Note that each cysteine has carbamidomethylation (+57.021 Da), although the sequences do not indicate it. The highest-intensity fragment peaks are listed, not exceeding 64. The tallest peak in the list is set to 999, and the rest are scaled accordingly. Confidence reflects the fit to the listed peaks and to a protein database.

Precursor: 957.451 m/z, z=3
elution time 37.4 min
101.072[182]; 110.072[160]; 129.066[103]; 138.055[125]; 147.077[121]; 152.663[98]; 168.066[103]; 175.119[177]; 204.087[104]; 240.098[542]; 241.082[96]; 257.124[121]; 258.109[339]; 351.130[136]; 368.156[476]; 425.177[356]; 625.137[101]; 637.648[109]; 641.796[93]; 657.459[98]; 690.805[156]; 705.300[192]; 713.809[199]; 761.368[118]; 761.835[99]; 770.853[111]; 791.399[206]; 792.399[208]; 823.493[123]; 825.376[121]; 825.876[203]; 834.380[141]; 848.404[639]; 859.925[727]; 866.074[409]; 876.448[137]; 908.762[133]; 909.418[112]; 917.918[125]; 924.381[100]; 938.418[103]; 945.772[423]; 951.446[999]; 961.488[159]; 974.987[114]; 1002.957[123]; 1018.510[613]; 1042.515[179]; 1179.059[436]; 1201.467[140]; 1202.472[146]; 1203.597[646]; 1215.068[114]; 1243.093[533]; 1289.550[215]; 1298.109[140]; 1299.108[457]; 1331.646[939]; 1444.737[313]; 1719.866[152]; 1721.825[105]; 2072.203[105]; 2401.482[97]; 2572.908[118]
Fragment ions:
y1	175.119
y7	761.368
y8	848.404
y9	961.488
y10	1018.510
y12	1203.597
y13	1331.646
y14	1444.737
y15(2+)	791.399
y16(2+)	859.925
y19(2+)	1042.515
y22(2+)	1179.059
y24(2+)	1243.093
b2	258.109
b9	924.381
b12	1289.550
b13(2+)	713.809
b15(2+)	834.380
y25-18(2+)	1298.109
b2-18	240.098
b2-17	241.082
b3-18	368.156
b4-18	425.177
b13-17(2+)	705.300
b14-17(2+)	761.835
b15-18(2+)	825.376
b17-18(2+)	917.918
p-18(3+)	951.446
int GA	129.066
int QQ	257.124
immonium Q	101.072
immonium H	110.072
b15-18(2+) isotope	825.876
Possible sequences:
* Q[Deamidated]QQGAGSEHIDHHIQGQGLSGQGLCAR | 95%
Theoretical neutral mass: 2869.3274 Da
Intensity explained: 69%
Bonds covered: 15 of 26
Taxon: Homo sapiens
Precursor neutral mass: 2869.331 Da
Order not fixed by the main ion series: Q1-Q2, G4-A5, G6-E8, I10-D11, G16-Q17, G21-A26

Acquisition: The specimen is from Homo sapiens. The sample: material: bladder tissue; method: LC-MS/MS, Q Exactive HF. Fragmented by HCD.